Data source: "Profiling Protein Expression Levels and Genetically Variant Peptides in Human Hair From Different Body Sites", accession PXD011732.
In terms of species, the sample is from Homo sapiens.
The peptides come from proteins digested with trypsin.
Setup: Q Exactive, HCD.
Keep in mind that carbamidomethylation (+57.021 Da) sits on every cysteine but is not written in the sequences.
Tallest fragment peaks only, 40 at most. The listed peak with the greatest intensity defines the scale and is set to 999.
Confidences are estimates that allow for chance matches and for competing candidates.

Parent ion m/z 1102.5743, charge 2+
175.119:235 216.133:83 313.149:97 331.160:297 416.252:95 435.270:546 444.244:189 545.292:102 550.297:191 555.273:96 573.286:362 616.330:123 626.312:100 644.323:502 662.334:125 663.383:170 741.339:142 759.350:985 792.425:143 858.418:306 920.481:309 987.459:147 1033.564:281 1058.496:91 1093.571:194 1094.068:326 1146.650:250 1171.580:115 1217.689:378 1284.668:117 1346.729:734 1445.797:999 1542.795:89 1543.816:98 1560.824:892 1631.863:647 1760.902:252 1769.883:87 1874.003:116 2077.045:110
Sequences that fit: {"KSDLEAN[+0.9840]VEALIQEIDFLR": 0.98}
PTMs: deamidation on N7
Chemical formula: C97H158N24O34
Precursor mass error: -1.4 ppm
Intensity explained: 95%
Stretches of unproven order: K1-S2, F17-L18
Peak assignments: y1 (175.12), b2 (216.13), b3-18 (313.15), b3 (331.16), a4 (416.25), y3 (435.27), b4 (444.24), a5 (545.29), y4 (550.30), b5-18 (555.27), b5 (573.29), a6 (616.33), b6-18 (626.31), b6 (644.32), y5 (663.38), b7-18 (741.34), b7 (759.35), y6 (792.43), b8 (858.42), y7 (920.48), b9 (987.46), y8 (1033.56), b10 (1058.50), prec-18^2+ (1093.57), prec-17^2+ (1094.07), y9 (1146.65), b11 (1171.58), y10 (1217.69), b12 (1284.67), y11 (1346.73), y12 (1445.80), y13 (1560.82), y14 (1631.86), y15 (1760.90), b16 (1769.88)